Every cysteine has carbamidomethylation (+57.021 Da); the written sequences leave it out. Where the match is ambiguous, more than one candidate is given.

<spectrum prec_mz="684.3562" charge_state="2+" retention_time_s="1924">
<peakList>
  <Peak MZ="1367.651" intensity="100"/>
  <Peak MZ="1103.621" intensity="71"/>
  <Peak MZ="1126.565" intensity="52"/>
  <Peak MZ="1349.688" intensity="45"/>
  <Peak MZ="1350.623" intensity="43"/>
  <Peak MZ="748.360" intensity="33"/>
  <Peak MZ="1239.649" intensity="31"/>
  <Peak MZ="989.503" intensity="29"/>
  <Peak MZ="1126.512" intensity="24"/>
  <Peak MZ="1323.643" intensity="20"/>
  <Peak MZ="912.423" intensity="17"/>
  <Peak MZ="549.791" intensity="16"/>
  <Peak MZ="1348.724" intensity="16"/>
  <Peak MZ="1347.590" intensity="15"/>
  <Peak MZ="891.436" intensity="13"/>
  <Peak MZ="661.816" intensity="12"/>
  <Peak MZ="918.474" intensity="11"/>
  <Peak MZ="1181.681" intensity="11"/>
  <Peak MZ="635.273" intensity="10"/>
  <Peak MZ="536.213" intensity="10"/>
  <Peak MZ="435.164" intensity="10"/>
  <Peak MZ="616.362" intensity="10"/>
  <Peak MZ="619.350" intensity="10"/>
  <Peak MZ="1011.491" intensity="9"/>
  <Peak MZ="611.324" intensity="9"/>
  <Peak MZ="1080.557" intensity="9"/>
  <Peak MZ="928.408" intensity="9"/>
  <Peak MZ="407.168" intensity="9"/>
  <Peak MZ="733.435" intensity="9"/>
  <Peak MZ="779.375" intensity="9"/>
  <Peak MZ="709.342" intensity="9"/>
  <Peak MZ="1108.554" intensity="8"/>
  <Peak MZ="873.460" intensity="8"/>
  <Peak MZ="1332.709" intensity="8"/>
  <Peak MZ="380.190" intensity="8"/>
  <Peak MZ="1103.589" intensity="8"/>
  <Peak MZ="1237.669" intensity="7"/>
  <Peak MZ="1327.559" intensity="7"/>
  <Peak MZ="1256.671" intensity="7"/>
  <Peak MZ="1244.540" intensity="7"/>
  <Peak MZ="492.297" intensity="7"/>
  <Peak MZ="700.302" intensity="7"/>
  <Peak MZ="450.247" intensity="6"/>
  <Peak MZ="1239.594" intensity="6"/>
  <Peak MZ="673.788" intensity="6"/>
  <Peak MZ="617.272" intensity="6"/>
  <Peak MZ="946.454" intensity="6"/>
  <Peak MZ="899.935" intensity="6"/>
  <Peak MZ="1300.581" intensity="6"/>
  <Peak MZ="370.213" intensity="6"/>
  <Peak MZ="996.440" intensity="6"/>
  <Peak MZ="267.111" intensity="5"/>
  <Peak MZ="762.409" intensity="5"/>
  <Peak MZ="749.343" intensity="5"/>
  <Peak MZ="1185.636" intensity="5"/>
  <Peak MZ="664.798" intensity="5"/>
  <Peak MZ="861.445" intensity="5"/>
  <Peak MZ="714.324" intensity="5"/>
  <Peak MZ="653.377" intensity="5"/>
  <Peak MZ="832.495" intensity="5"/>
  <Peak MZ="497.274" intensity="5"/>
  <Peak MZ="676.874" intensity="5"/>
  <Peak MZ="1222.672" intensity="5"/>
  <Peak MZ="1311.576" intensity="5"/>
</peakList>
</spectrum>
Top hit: KIDVYSPDQFR (good, 90%)
Elemental formula: C62H94N16O19; Calculated mass: 1366.6881 Da; Explained intensity: 10%; Precursor neutral mass: 1366.698 Da; Residues whose order the peaks leave open: S6-D8, Q9-R11
Assigned peaks:
450.247  y3
749.343  y6
912.423  y7
1011.491  y8
1126.512  y9
1239.594  y10
619.350  b5
918.474  b8

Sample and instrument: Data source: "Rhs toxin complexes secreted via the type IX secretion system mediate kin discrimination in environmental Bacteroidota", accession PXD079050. The sample analysed here came from Chryseobacterium nematophagum. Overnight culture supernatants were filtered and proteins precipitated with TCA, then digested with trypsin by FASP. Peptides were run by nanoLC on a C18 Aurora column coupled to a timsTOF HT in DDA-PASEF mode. Recorded for this sample: material: culture supernatant (secreted proteins); genotype: wild type; time: overnight culture; extract: TCA precipitation. Digested with trypsin. Instrument: timsTOF HT.